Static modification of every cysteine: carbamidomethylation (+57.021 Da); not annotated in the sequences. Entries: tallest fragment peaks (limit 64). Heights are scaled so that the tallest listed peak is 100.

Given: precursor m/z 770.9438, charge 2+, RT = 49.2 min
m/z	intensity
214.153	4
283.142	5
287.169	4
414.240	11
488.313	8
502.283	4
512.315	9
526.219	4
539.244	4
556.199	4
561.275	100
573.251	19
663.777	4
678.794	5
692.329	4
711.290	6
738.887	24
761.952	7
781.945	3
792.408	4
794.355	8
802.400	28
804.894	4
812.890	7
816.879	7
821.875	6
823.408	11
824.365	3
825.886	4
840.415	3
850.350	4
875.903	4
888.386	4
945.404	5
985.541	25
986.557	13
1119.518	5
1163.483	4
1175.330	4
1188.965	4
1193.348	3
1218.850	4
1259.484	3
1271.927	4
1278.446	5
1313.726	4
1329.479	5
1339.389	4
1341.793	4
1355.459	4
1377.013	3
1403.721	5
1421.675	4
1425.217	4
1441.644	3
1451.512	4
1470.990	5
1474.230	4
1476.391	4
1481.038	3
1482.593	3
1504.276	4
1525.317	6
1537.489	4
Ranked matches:
1. GVITGKPLTLGGSQGR - unlikely
What each peak is: 561.275 -> y6+ | 985.541 -> y10+ | 761.952 -> precursor-H2O++ | 287.169 -> TGK internal

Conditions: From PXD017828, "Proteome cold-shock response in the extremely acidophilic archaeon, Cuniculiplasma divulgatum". The sample was taken from Cuniculiplasma divulgatum. Experimental condition: strain: S5 (JCM 30642T); material: cells; medium: modified DSMZ medium 88. Cleavage enzyme: trypsin.